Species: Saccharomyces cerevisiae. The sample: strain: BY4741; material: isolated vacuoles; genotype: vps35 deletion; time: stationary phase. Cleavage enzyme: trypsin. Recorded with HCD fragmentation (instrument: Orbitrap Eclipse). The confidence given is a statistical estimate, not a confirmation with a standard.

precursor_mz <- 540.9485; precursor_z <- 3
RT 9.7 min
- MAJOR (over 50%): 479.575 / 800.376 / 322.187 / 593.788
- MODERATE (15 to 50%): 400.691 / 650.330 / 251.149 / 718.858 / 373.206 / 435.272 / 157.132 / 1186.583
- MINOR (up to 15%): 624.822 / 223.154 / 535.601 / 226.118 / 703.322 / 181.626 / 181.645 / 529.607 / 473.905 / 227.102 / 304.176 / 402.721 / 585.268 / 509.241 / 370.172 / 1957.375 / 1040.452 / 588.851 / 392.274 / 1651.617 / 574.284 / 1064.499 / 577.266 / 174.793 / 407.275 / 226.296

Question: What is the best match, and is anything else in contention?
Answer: ALHISGNKPESNPEK [99%]

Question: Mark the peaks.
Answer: y3 = 373.21, y5 = 574.28, y6 = 703.32, y7 = 800.38, y7++ = 400.69, y11 = 1186.58, y11++ = 593.79, y12++ = 650.33, y13++ = 718.86, y13+++ = 479.58, b3 = 322.19, b4 = 435.27, b12++ = 624.82, y11-NH3++ = 585.27, b3-H2O = 304.18, b8-NH3++ = 402.72, a2 = 157.13, a4 = 407.28, internal-LH-CO = 223.15, internal-PE = 227.10, internal-LH = 251.15